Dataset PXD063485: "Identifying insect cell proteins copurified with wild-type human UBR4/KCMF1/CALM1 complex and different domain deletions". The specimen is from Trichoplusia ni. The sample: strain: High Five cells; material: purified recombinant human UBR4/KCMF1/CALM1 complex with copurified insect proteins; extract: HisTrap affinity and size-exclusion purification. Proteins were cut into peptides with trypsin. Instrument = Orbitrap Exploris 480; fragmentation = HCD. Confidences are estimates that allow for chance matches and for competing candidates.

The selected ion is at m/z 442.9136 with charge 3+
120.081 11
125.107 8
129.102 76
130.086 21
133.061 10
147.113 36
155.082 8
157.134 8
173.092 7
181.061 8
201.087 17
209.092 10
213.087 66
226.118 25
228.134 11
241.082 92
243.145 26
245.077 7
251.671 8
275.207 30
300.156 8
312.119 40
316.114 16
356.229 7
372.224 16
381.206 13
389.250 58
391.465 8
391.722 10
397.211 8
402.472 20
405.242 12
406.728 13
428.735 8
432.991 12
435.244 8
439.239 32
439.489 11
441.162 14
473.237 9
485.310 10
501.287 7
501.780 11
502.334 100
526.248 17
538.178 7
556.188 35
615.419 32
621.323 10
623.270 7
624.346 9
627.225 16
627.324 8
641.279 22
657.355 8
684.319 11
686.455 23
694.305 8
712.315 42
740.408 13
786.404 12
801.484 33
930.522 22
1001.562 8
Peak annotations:
y4	502.334
y1-H2O	129.102
y3	389.250
b7	712.315
y1	147.113
y7	801.484
y5	615.419
y2	275.207
y6	686.455
y8	930.522
b6	641.279
y1-NH3	130.086
b5	526.248
int AED	316.114
y3-NH3	372.224
a7	684.319
y4-NH3	485.310
y9	1001.562
b7-H2O	694.305
b4	397.211
int DAI	300.156
y4^2+	251.671
int INK	356.229
b6-H2O	623.270
y9^2+	501.287
Ranked matches:
1) LT[Dehydrated]EAEDAIINKK	60%
2) LTE[Dehydrated]AEDAIINKK	30%
The peaks do not settle the modification site.